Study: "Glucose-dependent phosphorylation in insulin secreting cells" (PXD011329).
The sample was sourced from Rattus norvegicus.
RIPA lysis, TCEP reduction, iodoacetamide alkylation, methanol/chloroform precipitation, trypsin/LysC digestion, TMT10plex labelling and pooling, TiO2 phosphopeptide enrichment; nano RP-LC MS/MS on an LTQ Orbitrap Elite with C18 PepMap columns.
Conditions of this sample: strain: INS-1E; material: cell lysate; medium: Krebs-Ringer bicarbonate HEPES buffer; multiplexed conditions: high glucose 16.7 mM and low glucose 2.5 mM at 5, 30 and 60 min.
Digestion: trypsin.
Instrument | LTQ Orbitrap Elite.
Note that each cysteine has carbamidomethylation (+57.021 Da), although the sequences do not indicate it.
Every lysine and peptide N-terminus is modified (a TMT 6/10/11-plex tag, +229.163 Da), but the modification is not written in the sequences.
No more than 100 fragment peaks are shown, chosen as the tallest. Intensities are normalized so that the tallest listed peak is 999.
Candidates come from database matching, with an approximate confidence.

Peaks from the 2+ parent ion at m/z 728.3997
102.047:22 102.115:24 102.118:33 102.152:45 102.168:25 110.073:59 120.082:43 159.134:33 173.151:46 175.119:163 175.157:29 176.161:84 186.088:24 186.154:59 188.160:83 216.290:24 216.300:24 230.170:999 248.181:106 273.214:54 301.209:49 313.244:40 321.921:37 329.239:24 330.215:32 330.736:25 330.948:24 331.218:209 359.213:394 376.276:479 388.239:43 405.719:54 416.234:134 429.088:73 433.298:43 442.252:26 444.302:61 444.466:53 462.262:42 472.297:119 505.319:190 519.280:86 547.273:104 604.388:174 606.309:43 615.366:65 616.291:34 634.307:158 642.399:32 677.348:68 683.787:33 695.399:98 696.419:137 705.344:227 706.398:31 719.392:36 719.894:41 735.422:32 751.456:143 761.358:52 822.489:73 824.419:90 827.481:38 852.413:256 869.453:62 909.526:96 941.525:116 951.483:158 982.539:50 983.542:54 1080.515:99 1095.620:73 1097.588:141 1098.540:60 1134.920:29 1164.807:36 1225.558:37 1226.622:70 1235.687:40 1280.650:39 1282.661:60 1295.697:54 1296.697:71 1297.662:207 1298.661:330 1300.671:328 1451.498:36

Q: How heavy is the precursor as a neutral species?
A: 1454.785 Da, obtained as 2 × (m/z − 1.00728).

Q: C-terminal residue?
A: It is lysine (K).

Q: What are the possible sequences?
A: EGMSAFVEK
Estimated probability: 0.99
Next best: none

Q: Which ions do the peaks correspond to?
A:
376.276,y1 +K
505.319,y2 +E
604.388,y3 +V
751.456,y4 +F
822.489,y5 +A
909.526,y6 +S
1097.588,y8 +GM
359.213,b1 +E
416.234,b2 +G
547.273,b3 +M
634.307,b4 +S
705.344,b5 +A
852.413,b6 +F
951.483,b7 +V
1080.515,b8 +E
616.291,b4-H2O
331.218,a1
388.239,a2
519.280,a3
606.309,a4
677.348,a5
824.419,a6
719.392,precursor-H2O++
719.894,precursor-NH3++
120.082,immonium F
230.170,intact tag